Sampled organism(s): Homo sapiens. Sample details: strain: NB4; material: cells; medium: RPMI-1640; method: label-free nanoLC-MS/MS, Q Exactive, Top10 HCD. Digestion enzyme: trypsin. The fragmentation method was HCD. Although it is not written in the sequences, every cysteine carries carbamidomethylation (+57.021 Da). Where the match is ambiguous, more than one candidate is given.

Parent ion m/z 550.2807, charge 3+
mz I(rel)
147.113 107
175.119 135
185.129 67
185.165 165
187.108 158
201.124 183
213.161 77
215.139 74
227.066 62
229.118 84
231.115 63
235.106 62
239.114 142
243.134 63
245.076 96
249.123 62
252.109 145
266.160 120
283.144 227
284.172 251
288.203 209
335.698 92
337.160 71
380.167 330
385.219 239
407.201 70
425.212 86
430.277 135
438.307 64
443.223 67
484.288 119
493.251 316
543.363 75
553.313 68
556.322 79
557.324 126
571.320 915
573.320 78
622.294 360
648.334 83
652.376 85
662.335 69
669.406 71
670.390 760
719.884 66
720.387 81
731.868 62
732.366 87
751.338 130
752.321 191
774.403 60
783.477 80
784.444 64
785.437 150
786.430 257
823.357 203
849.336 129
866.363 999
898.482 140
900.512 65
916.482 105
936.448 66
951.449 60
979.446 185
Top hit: (+43.01)-AHQLEEDIVSVTHK (0.99)
Modified residues: carbamylation on the N-terminus
Precursor error: -0.8 ppm
Precursor neutral mass: 1647.820 Da
Peak identities: 866.363 b7; 571.320 y5; 670.390 y6; 622.294 b5; 380.167 b3; 493.251 b4; 284.172 y2; 385.219 y3; 979.446 b8; 201.124 int VT; 185.165 int IV-CO; 187.108 int VS; 252.109 b2; 239.114 int TH; 751.338 b6; 849.336 b7-NH3; 266.160 y2-H2O; 484.288 y4; 147.113 y1; 245.076 int ED; 335.698 y6^2; 425.212 int SVTH; 652.376 y6-H2O; 229.118 int DI; 783.477 y7; 213.161 int IV; 215.139 int LE-CO; 553.313 y5-H2O; 243.134 int LE; 227.066 int ED-H2O; 951.449 a8